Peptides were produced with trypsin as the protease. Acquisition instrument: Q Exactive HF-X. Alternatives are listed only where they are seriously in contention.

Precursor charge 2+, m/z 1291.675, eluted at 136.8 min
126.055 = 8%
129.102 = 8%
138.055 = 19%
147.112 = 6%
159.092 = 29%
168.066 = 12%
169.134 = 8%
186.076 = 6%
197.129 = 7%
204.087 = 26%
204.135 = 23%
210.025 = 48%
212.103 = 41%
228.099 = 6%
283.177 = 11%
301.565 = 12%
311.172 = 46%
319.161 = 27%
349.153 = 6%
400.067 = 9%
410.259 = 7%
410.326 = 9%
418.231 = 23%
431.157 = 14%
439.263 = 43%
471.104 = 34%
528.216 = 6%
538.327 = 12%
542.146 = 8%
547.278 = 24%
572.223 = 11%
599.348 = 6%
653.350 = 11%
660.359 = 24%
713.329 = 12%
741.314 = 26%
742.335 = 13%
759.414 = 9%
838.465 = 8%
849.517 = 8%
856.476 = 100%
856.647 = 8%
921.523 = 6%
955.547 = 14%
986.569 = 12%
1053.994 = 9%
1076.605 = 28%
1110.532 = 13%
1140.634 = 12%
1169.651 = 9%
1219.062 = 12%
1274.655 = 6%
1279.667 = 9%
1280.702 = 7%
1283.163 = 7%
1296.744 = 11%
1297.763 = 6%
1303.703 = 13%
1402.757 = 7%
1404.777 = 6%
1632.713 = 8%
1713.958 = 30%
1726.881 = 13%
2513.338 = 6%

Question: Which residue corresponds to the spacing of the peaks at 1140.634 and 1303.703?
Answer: Delta = 163.069; match: tyrosine (Y) (residue mass 163.063).

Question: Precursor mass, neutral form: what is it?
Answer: 2581.335 Da, from (m/z − 1.00728) × 2.

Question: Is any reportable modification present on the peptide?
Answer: No modification to report.

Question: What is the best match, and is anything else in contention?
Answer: DEWPNVKPTLVYGQVPVLEVDGK [99%]

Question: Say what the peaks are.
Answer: 129.102: y1-H2O, 147.112: y1, 159.092: imm(W), 169.134: int(VP-CO), 197.129: int(VP), 204.135: y2, 212.103: int(PN), 311.172: int(PNV), 319.161: y3, 349.153: int(YGQ), 418.231: y4, 431.157: b3, 528.216: b4, 538.327: int(PVLEV), 547.278: y5, 653.350: int(PVLEVD), 660.359: y6, 713.329: a6, 741.314: b6, 759.414: y7, 838.465: y8-H2O, 856.476: y8, 921.523: y17++, 955.547: y9, 1076.605: y20++, 1140.634: y11, 1169.651: y21++, 1279.667: b11, 1283.163: parent-NH3++, 1303.703: y12, 1402.757: y13, 1713.958: y16, 1726.881: b15

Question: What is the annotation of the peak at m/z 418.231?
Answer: Identity of m/z 418.231: y4 - the last 4 residues (VDGK), charge 1+.

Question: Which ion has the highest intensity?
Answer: Ion y8 is the peak at m/z 856.476: the last 8 residues (PVLEVDGK), charge 1+.

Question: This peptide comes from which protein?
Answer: Uncharacterized protein (DPMN_017380, A0A9D4S6B7, Dreissena polymorpha), residues 37 to 59; number of other genes with the same peptide: 1.